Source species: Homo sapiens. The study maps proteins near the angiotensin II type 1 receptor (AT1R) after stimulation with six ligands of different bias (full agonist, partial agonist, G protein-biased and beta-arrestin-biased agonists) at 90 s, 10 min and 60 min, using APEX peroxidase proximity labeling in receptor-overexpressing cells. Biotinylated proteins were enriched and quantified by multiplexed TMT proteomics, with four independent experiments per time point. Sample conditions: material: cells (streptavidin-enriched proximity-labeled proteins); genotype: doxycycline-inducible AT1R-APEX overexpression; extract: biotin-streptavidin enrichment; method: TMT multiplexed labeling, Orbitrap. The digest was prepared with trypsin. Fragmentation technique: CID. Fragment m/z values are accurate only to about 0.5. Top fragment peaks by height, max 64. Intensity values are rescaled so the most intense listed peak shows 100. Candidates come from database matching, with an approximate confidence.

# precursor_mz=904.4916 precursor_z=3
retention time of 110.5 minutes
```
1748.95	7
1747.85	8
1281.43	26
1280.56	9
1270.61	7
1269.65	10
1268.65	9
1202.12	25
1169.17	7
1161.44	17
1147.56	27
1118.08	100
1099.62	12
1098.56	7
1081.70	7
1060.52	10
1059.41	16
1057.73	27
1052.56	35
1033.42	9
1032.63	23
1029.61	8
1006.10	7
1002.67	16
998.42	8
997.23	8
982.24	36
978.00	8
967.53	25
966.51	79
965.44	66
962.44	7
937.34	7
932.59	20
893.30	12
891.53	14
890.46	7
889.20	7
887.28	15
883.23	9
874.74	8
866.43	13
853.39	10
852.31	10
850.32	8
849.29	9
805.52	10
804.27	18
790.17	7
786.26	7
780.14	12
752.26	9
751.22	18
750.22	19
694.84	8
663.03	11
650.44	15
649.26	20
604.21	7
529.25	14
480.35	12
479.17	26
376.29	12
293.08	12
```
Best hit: [TMT6plex]-VPEPEAIPPNILSYLVTGISVNC[Carbamidomethyl]
Conf.: very likely
Modifications: a TMT 6/10/11-plex tag on the N-terminus and carbamidomethylation on C23 | Calculated mass: 2710.4454 Da | Mass error: +2.8 ppm | Bonds covered: 8 of 22 | From protein: Plasma membrane calcium-transporting ATPase 1 (ATP2B1, P20020) | Residues: 500-522 | Taxon: Homo sapiens | Measured neutral mass: 2710.453 Da | Cleavage: one end was not made by the enzyme | Order not fixed by the main ion series: V1-A6, P8-Y14, G18-I19, S20-V21, N22-C23
Interpreted peaks: 293.08 -> y2, 479.17 -> y4, 649.26 -> y6, 750.22 -> y7, 849.29 -> y8, 962.44 -> y9, 852.31 -> b6, 965.44 -> b7, 866.43 -> b14-H2O 2+